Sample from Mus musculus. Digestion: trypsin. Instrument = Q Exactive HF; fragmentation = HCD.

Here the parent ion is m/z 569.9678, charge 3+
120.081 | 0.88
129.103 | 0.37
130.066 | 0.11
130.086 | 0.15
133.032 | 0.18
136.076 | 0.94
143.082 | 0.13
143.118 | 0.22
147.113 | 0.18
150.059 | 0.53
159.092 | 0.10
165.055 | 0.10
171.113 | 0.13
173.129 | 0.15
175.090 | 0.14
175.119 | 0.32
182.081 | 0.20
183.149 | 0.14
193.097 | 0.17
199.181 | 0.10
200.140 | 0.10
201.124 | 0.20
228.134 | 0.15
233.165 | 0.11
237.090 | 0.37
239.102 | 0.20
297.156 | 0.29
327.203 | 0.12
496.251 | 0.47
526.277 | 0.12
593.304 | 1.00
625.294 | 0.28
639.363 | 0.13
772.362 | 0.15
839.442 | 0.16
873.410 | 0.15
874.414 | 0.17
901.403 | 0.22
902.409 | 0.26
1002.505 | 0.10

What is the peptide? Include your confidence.
LFQHIAEYLPSYAR - very high, 99%

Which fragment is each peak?
593.304 = y5+; 136.076 = imm Y; 120.081 = imm F; 496.251 = y4+; 175.119 = y1+; 297.156 = y5++; 839.442 = b7+; 639.363 = b5+; 526.277 = b4+; 233.165 = a2+; 1002.505 = b8+

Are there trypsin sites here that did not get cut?
Zero.